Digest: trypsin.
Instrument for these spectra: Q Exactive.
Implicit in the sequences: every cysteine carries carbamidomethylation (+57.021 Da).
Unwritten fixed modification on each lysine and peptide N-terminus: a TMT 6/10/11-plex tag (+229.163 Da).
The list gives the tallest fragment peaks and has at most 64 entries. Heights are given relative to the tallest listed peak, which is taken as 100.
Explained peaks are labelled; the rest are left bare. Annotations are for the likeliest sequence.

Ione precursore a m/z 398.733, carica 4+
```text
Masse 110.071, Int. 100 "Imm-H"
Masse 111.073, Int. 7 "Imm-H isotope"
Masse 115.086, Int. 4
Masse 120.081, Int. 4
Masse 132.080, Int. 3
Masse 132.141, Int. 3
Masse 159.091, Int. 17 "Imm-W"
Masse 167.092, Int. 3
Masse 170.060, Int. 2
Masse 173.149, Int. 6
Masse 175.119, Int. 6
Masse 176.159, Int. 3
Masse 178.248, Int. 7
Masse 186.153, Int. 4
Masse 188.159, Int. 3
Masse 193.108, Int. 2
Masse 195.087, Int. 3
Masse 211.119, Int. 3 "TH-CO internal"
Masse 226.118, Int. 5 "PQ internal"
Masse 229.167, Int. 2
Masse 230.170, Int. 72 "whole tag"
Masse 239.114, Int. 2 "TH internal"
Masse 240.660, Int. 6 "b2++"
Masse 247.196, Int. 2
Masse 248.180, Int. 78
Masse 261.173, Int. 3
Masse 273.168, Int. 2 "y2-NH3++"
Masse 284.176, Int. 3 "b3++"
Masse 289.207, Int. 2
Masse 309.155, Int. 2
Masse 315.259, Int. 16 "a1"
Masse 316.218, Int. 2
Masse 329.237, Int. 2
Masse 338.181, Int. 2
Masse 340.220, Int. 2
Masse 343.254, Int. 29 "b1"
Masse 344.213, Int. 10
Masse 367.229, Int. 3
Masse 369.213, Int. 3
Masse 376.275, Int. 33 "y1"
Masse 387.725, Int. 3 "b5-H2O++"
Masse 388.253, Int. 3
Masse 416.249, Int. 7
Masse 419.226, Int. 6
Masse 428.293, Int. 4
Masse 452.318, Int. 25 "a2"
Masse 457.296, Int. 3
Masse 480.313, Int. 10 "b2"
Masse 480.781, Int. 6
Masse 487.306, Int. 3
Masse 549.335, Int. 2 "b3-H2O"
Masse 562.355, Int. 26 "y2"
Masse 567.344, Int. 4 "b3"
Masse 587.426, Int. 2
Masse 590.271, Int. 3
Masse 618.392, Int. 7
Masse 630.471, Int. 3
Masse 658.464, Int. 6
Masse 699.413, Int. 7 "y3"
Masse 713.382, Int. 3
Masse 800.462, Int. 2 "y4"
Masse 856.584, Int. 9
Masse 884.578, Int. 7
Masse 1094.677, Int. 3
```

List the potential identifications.
LHSPQTHWK - 99%

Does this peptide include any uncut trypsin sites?
Zero.

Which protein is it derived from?
tRNA endonuclease ANKZF1 (ANKZF1, Q9H8Y5), residues 359 to 367.

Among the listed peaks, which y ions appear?
y1, y2, y3 and y4.